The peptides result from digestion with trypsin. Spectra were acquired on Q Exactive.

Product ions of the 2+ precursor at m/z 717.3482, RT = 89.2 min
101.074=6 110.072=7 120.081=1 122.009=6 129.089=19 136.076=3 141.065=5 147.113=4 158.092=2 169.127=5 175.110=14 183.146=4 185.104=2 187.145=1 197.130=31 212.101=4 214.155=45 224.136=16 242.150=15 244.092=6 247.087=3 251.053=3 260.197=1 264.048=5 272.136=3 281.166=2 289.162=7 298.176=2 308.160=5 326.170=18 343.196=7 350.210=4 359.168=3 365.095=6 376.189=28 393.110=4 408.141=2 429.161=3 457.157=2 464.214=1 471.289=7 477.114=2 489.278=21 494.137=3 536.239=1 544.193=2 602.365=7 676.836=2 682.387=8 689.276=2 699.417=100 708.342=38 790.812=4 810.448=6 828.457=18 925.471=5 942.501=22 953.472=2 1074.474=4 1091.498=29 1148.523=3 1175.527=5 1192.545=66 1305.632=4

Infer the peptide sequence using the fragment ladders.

The precursor at m/z 717.3482 with charge 2+ has a neutral mass of 1432.682 Da.

The y ions, taken from the C-terminus, build up from water plus a proton (19.018):
y2 289.162: +270.144 = a gap, perhaps N + R
y4 489.278: +200.116 = a gap, perhaps L/I + S, or T + V
y5 602.365: +113.087 = L/I
y6 699.417: +97.052 = P
y7 828.457: +129.040 = E
y8 942.501: +114.044 = N
y9 1091.498: +148.997 = C(+45.99)
y10 1192.545: +101.047 = T
y11 1305.632: +113.087 = L/I
Gap from the last y ion to MH+: 128.06 = Q

The b series goes from the N-terminus, and its starting value is a proton (1.007):
b2 242.150: +241.143 = a gap, perhaps L/I + Q
b3 343.196: +101.046 = T

Together the steps give QLTC[Methylthio]NEPL[200.116 Da][270.144 Da], with each open stretch written as its mass. L stands for leucine or isoleucine, which have the same mass.

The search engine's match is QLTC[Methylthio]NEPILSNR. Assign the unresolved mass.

200.116 = LS (calculated 200.116)
270.144 = NR (calculated 270.144)
The whole peptide comes to 1432.680 Da, against 1432.682 measured.

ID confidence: confident
Assignments:
289.162: y2
489.278: y4
602.365: y5
699.417: y6
350.210: y6^2+
828.457: y7
942.501: y8
1091.498: y9
1192.545: y10
1305.632: y11
242.150: b2
343.196: b3
158.092: y1-NH3
272.136: y2-NH3
359.168: y3-NH3
682.387: y6-NH3
810.448: y7-H2O
925.471: y8-NH3
1074.474: y9-NH3
1175.527: y10-NH3
224.136: b2-H2O
326.170: b3-NH3
214.155: a2
708.342: prec-H2O^2+
244.092: internal NE
251.053: internal TC[Methylthio]
264.048: internal C[Methylthio]N
365.095: internal TC[Methylthio]N
494.137: internal TC[Methylthio]NE